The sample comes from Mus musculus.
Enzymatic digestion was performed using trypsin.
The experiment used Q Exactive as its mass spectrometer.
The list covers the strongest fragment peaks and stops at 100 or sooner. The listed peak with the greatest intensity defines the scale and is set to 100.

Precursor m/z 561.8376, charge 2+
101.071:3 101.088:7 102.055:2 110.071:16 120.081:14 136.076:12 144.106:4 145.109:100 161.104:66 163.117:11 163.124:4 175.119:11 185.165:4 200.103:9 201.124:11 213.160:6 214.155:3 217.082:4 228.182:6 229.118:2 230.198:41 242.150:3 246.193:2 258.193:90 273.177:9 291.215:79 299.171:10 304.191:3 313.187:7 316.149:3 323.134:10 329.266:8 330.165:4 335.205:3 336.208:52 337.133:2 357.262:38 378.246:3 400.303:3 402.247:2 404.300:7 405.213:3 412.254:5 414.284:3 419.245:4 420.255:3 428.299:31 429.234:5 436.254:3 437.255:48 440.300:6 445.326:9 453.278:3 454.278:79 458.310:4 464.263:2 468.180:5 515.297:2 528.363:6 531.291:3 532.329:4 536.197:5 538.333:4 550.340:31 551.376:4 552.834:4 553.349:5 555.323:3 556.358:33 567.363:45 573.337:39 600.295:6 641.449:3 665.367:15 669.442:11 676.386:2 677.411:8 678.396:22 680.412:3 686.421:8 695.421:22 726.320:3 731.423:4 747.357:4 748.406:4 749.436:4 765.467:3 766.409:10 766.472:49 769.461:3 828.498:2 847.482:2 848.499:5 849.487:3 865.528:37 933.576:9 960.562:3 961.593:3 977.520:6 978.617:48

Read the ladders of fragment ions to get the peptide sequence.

The precursor sits at m/z 561.8376 with charge 2+, so the neutral mass is 1121.661 Da.

y ladder from the C-terminus, baseline water + proton = 19.018:
y1 175.119: +156.101 = R
y3 437.255: +262.136 = a gap that may be V + Y (this step gives no order)
y4 550.340: +113.085 = L/I
y6 766.409: +216.069 = a gap that may be D + T, or E + S (this step gives no order)
What is left from the last y ion to MH+: 356.26 = a gap that may be L/I + V, after taking off the terminal +144.10 (this step gives no order)

For the b series, read from the N-terminus and start from a proton (1.007):
b1 258.193: +257.186 = L/I with the terminal +144.10
b2 357.262: +99.069 = V
b4 573.337: +216.075 = a gap that may be D + T, or E + S (this step gives no order)
b5 686.421: +113.084 = L/I
b6 849.487: +163.066 = Y
What remains between the final b ion and the whole peptide (MH+, less water)? 255.17 = a gap that may be R + V (this step gives no order)

Across the two ladders, b 849.487 to the complement of y 175.119: 99.07 = V

These steps get as far as [iTRAQ4plex]-LV(216.075 Da)LYVR, leaving the gaps open. L stands for leucine or isoleucine, which have the same mass.

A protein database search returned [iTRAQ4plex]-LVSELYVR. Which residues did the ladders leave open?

216.075 = SE (calculated 216.075)
Its calculated mass is 1121.657 Da, and the precursor gives 1121.661.

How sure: 95%
Annotation: whole tag at 145.109 | b1 at 258.193 | y3 at 437.255 | a1 at 230.198 | b4 at 573.337 | b2 at 357.262 | y4 at 550.340 | immonium Y at 136.076 | y1 at 175.119 | y6 at 766.409 | a2 at 329.266 | b5 at 686.421 | internal-VSEL at 429.234 | precursor-H2O++ at 552.834 | internal-SEL at 330.165 | y6-H2O at 748.406 | internal-VSE at 316.149 | b4-H2O at 555.323 | b6 at 849.487 | immonium E at 102.055